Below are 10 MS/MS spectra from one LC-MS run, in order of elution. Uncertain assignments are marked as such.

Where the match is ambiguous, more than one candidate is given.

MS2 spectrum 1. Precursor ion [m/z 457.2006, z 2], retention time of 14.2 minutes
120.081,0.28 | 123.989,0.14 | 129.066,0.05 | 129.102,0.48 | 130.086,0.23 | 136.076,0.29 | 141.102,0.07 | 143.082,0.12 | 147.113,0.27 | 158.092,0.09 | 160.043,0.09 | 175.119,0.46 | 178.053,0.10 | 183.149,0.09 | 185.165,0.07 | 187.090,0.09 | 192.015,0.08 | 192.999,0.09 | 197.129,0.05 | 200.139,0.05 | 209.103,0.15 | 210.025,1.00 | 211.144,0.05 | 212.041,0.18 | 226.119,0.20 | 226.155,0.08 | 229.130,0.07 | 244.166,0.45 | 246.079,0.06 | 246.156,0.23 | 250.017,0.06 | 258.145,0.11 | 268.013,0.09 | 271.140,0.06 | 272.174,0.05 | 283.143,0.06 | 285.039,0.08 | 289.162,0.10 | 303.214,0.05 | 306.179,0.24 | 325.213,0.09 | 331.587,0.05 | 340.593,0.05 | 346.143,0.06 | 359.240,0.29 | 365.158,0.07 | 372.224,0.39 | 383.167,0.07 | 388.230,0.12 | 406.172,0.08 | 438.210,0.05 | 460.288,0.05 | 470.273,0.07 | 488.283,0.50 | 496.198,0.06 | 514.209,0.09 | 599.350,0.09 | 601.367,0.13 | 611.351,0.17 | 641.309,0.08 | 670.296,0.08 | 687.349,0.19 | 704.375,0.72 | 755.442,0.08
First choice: none found
Seems to contain ions of: AHSSMVGVNLPQK (3+), giving y1 147.113, b2 209.103, y3 372.224, b4 383.167, b5 514.209, y5 599.350, b7 670.296, y7 755.442

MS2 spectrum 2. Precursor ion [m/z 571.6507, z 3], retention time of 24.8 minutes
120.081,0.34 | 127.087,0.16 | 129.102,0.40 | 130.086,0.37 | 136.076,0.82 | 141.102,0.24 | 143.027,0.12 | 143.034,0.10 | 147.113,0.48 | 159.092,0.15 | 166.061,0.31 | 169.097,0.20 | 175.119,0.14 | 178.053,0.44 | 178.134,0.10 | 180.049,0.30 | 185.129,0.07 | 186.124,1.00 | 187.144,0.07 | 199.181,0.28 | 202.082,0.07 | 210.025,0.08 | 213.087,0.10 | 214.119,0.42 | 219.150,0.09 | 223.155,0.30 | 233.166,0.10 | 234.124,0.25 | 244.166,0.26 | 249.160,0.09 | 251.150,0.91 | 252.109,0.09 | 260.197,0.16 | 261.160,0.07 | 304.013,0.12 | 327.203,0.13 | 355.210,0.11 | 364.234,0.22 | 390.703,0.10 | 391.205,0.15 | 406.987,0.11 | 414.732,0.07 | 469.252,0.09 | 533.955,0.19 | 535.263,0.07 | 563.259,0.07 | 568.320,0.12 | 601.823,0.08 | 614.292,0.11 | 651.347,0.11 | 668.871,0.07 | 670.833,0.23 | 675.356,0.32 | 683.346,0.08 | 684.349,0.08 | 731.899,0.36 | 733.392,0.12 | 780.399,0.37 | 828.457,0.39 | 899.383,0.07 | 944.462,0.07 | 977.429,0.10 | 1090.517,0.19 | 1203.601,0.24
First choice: LHLFASEQREEIIK [probable]
Stretches of unproven order: A5-E11
Assigned peaks: [(120.081, "immonium F"), (129.102, "y1-H2O"), (130.086, "y1-NH3"), (147.113, "y1"), (187.144, "y3^2"), (223.155, "a2"), (251.150, "b2"), (260.197, "y2"), (364.234, "b3"), (390.703, "b7-H2O^2"), (533.955, "y13^3"), (601.823, "y10^2"), (670.833, "b11^2"), (675.356, "y11^2"), (731.899, "y12^2"), (780.399, "b7-H2O")]

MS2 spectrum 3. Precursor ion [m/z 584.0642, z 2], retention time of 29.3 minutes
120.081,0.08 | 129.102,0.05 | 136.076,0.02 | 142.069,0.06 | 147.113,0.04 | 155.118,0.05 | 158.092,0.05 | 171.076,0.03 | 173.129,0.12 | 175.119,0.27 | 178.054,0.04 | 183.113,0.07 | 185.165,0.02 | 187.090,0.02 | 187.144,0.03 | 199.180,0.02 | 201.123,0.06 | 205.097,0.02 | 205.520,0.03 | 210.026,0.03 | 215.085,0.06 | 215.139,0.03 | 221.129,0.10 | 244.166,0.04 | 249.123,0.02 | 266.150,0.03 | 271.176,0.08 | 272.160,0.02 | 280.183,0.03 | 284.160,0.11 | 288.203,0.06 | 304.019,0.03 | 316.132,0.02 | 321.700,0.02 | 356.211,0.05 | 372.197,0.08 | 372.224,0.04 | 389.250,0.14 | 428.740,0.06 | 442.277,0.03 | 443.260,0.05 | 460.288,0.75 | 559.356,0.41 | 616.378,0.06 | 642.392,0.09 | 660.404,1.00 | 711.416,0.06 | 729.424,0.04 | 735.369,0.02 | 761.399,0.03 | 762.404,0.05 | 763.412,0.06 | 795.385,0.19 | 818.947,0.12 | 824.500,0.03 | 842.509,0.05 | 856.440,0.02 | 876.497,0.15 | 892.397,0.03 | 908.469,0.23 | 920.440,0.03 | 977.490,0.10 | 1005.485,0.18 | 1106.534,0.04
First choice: not identified

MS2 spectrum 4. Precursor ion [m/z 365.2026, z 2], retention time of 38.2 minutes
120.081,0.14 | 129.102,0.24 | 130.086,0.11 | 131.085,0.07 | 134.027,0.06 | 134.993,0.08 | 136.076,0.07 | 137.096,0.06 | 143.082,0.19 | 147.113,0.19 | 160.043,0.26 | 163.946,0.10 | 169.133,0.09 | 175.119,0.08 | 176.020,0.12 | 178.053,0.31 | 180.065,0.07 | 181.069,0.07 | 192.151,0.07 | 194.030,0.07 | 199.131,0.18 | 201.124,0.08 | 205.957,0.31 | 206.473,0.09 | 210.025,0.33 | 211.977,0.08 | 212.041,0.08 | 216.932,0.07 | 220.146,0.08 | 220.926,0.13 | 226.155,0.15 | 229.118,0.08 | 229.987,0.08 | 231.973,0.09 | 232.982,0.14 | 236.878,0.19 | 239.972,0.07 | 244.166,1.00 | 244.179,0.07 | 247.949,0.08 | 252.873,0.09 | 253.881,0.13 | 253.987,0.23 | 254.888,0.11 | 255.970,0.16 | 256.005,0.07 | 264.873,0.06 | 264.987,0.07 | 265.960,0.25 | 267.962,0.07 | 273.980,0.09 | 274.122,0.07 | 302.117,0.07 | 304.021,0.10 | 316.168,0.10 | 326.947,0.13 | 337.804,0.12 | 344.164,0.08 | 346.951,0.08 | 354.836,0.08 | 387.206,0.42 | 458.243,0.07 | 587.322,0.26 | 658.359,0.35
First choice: no reliable match

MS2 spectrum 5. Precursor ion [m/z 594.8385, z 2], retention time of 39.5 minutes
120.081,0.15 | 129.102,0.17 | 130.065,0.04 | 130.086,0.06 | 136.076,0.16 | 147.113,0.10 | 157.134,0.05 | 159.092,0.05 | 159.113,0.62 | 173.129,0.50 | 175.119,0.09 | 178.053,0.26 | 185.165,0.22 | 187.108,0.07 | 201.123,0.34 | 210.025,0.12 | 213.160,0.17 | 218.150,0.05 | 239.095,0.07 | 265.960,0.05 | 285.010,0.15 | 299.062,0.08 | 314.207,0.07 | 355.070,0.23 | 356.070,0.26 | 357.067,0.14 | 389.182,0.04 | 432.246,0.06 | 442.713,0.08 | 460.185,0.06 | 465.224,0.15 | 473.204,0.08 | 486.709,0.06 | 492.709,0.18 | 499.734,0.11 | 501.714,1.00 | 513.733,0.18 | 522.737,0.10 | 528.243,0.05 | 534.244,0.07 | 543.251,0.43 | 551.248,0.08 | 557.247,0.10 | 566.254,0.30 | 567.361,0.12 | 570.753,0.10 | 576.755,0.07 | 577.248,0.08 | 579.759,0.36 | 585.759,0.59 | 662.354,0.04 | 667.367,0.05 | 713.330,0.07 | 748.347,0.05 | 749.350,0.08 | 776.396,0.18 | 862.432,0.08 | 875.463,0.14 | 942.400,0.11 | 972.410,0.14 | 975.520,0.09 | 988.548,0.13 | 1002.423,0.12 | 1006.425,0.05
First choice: TVIVNMVDVAK [confident]
Stretches of unproven order: T1-V2, M6-V7, D8-V9
Assigned peaks: [(129.102, "y1-H2O"), (130.086, "y1-NH3"), (147.113, "y1"), (173.129, "a2"), (201.123, "b2"), (218.150, "y2"), (314.207, "b3"), (432.246, "y4"), (662.354, "y6"), (776.396, "y7"), (875.463, "y8"), (988.548, "y9")]

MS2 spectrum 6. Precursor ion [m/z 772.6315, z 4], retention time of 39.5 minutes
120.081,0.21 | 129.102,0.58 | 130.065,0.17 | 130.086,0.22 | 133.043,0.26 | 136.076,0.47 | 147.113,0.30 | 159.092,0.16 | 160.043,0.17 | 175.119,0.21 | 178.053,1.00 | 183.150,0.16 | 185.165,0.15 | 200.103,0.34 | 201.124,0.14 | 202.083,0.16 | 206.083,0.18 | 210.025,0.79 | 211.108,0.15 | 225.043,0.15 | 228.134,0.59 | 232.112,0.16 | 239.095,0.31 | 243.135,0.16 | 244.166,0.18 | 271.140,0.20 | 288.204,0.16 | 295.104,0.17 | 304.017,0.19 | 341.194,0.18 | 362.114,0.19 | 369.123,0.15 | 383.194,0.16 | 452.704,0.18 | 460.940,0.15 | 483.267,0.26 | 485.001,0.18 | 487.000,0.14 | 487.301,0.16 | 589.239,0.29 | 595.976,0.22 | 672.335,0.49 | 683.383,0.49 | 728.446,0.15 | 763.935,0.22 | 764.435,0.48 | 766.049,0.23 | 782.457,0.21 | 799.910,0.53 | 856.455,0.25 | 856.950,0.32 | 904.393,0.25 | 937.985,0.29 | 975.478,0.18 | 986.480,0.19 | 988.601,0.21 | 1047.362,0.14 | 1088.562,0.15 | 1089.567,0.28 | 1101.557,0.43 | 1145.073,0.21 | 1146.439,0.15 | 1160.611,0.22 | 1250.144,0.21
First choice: VQSNC(+57.02)PLSPTEYLGEDKTSAQVSLAAGHK [probable]
Stretches of unproven order: V1-Q2, S3-C5, P6-L7, P9-E11, G14-Q21, S23-L24, G27-H28
Assigned peaks: [(129.102, "y1-H2O"), (130.086, "y1-NH3"), (133.043, "immonium C(cam)"), (136.076, "immonium Y"), (147.113, "y1"), (200.103, "AAG internal"), (211.108, "b2-NH3"), (228.134, "b2"), (341.194, "y3"), (362.114, "SNC(+57.02) internal"), (483.267, "y5"), (589.239, "b5"), (683.383, "y7"), (764.435, "y8-H2O"), (782.457, "y8"), (799.910, "y16^2"), (856.455, "y17^2"), (856.950, "y17^2 isotope"), (937.985, "y18^2"), (1101.557, "y21^2"), (1145.073, "y22^2"), (1250.144, "y24^2")]

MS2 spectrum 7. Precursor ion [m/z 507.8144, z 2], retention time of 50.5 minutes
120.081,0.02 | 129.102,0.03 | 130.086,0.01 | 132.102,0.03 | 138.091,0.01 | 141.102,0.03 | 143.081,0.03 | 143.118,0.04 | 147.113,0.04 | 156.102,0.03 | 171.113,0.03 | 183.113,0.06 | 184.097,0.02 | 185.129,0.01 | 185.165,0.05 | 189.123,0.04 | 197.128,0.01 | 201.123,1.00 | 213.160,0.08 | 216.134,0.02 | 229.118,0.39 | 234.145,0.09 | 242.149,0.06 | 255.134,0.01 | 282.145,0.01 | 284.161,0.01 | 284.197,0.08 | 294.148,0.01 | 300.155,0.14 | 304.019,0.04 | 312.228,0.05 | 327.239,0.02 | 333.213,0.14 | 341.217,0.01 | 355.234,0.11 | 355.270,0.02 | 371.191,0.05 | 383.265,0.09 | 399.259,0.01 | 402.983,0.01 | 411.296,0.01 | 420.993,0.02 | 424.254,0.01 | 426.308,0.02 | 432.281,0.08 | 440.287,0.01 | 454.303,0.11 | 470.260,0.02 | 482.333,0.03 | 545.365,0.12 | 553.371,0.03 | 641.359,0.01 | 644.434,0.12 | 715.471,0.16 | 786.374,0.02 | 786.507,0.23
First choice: DLAAVLVVSK [confident]
Stretches of unproven order: D1-L2
Assigned peaks: [(129.102, "y1-H2O"), (130.086, "y1-NH3"), (143.081, "AA internal"), (143.118, "AV-CO internal"), (147.113, "y1"), (171.113, "AV internal"), (185.129, "LA internal"), (185.165, "VL-CO internal"), (201.123, "a2"), (213.160, "VL internal"), (216.134, "y2-H2O"), (229.118, "b2"), (234.145, "y2"), (242.149, "AAV internal"), (282.145, "b3-H2O"), (284.197, "AVL internal"), (300.155, "b3"), (312.228, "VLV internal"), (333.213, "y3"), (355.234, "LAAV internal"), (371.191, "b4"), (383.265, "AVLV internal"), (399.259, "LVVS internal"), (411.296, "VLVV internal"), (432.281, "y4"), (470.260, "b5"), (545.365, "y5"), (644.434, "y6"), (715.471, "y7"), (786.507, "y8")]

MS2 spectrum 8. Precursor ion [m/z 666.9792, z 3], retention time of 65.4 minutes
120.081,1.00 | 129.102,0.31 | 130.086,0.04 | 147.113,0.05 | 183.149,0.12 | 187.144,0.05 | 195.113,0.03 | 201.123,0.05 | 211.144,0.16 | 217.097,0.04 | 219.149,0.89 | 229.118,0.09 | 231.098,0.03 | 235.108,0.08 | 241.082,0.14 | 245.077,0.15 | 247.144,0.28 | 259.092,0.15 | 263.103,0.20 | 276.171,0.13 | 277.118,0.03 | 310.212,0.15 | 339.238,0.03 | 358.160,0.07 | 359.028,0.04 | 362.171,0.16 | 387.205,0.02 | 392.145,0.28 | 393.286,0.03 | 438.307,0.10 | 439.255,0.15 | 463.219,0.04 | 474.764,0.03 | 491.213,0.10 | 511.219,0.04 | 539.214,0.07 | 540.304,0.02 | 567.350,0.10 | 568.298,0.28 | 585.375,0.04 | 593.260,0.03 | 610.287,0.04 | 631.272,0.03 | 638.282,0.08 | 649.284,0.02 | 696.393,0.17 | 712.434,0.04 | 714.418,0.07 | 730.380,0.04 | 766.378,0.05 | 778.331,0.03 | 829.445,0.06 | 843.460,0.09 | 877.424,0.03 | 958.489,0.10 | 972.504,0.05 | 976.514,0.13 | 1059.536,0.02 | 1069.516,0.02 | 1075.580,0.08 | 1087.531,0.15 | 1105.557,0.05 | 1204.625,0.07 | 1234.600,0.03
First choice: none found

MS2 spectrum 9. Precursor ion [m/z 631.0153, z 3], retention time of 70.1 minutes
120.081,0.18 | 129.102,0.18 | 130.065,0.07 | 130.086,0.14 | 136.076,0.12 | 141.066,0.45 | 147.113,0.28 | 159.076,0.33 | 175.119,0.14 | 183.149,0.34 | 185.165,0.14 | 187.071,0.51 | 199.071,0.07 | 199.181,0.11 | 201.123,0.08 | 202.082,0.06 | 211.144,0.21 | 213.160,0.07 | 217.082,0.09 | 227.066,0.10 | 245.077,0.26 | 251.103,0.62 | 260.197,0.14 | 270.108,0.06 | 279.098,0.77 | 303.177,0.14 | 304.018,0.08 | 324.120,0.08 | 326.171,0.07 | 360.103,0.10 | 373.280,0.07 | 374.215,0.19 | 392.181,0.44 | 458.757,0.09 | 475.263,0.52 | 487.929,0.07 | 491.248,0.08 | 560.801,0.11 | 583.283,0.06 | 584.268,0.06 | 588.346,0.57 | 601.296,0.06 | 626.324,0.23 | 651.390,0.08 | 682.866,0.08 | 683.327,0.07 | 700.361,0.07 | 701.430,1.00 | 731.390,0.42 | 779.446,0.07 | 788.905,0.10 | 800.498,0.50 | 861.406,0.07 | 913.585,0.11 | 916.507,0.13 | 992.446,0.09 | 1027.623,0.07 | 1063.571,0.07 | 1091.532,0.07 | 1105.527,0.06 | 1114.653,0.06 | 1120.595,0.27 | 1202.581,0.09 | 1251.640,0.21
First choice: DYLVTANSNLVIITAGAR [confident]
Stretches of unproven order: D1-Y2, T5-N7, G16-A17
Assigned peaks: [(136.076, "immonium Y"), (175.119, "y1"), (185.165, "LV-CO internal"), (201.123, "VT internal"), (202.082, "NS internal"), (213.160, "LV internal"), (251.103, "a2"), (279.098, "b2"), (303.177, "y3"), (374.215, "y4"), (392.181, "b3"), (475.263, "y5"), (491.248, "b4"), (588.346, "y6"), (701.430, "y7"), (800.498, "y8"), (913.585, "y9"), (1027.623, "y10"), (1091.532, "b10"), (1114.653, "y11")]
Probably mixed in: ADEDPIMGFHQMFLLK (3+), giving y1 147.113, b2 187.071, y2 260.197, y3 373.280, y5 651.390, y6 779.446, y7 916.507, y8 1063.571, y9 1120.595, y10 1251.640

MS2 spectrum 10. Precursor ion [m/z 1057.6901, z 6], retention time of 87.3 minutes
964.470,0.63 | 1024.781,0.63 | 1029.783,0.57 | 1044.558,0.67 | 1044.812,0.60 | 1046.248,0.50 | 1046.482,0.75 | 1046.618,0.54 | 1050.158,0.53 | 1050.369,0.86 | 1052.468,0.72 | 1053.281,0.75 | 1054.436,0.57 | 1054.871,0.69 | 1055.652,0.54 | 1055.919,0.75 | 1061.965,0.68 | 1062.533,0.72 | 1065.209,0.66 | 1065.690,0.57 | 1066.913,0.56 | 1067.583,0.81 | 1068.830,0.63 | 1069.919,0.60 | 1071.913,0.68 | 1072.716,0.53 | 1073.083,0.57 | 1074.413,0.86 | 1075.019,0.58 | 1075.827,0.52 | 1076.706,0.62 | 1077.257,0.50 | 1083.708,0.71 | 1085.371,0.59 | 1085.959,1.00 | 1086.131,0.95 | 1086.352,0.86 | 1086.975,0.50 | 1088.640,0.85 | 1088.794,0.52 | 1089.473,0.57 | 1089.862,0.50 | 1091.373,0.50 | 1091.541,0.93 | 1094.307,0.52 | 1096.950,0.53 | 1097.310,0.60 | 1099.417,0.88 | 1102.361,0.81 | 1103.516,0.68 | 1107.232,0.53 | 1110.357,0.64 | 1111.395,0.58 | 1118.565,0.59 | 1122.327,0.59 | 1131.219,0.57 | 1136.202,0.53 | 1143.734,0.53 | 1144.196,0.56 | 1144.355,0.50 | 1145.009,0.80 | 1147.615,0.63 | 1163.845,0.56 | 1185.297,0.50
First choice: none found

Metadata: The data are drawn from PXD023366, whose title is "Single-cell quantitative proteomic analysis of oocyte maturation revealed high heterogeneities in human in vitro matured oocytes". Sample organism: Homo sapiens. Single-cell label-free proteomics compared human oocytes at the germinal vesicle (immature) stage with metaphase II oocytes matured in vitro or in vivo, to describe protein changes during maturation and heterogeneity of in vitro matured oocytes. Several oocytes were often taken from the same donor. Sample conditions: material: oocyte (single cell); time: metaphase II; treatment: in vivo maturation. Protein cleavage by trypsin. How were the spectra acquired? On Q Exactive HF, using HCD.